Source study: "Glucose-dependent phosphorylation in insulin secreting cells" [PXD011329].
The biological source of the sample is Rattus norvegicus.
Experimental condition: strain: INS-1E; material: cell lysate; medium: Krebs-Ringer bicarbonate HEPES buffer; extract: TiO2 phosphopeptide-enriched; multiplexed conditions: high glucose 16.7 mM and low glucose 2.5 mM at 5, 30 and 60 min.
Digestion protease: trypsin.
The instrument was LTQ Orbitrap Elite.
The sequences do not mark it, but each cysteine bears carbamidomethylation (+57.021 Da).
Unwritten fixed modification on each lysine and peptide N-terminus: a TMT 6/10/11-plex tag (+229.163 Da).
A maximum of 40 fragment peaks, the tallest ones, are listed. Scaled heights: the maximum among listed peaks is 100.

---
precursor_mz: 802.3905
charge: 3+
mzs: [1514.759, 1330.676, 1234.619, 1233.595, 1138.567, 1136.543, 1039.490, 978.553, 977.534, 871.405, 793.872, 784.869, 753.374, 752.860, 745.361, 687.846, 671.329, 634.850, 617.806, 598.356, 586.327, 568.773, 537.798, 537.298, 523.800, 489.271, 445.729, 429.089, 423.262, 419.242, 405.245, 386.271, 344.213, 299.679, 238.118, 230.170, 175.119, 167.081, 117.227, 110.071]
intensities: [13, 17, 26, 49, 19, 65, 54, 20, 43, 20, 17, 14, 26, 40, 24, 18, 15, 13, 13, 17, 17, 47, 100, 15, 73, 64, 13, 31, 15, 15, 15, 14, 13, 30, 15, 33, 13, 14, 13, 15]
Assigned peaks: 110.07 [Imm-H] | 175.12 [y1] | 230.17 [cleaved tag] | 299.68 [b3++] | 386.27 [b1] | 419.24 [b6++] | 489.27 [b8-H3PO4++] | 537.80 [b9-H3PO4++] | 568.77 [y12++] | 586.33 [b10-H3PO4++] | 598.36 [b3] | 634.85 [b11-H3PO4++] | 871.41 [y9] | 977.53 [b8-H3PO4] | 1039.49 [y11] | 1136.54 [y12] | 1233.60 [y13]
Peptide candidates:
1) RPDAPAAS[+79.9663]PPPPAAESGSAGHR | probable
Mods: phosphorylation on S8
Error: +0.4 ppm
Explained intensity: 56%
Bonds covered: 8 of 21
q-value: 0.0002
Protein: Smad nuclear interacting protein 1 (Snip1, Q5M9G6)
Residues: 41-62
Taxon: Rattus norvegicus